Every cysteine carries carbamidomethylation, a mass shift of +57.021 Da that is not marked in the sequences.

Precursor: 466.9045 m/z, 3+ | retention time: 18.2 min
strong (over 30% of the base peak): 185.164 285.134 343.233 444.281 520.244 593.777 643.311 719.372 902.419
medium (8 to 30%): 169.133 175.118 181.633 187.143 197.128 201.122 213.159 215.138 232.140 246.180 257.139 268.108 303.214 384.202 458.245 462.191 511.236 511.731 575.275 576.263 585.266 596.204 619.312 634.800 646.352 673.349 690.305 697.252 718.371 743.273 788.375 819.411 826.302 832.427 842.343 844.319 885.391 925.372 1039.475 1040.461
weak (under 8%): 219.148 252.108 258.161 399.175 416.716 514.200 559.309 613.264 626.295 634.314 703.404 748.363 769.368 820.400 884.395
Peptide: IVFHNDNDTPVK (high, 99%)
Theoretical neutral mass: 1397.6939 Da | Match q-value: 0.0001 | Protein: GPI transamidase component GPI16 (GPI16, P38875) | Position in protein: 413-424 | Observed mass: 1397.692 Da | Residues whose order the peaks leave open: V11-K12
Annotated peaks:
* 246.18 = y2
* 343.23 = y3
* 444.28 = y4
* 559.31 = y5
* 673.35 = y6
* 788.38 = y7
* 902.42 = y8
* 1039.48 = y9
* 520.24 = y9++
* 593.78 = y10++
* 643.31 = y11++
* 213.16 = b2
* 885.39 = y8-NH3
* 511.24 = y9-H2O++
* 511.73 = y9-NH3++
* 585.27 = y10-NH3++
* 634.80 = y11-NH3++
* 185.16 = a2
* 169.13 = int PV-CO
* 197.13 = int PV
* 252.11 = int HN
* 257.14 = int FH-CO
* 285.13 = int FH
* 384.20 = int VFH
* 399.18 = int FHN
* 514.20 = int FHND

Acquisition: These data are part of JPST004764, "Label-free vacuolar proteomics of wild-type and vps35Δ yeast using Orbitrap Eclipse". The sample material stems from Saccharomyces cerevisiae. Conditions of this sample: strain: BY4741; material: isolated vacuoles; genotype: vps35 deletion; time: stationary phase. Digestion protease: trypsin. Spectra were recorded on Orbitrap Eclipse using HCD fragmentation.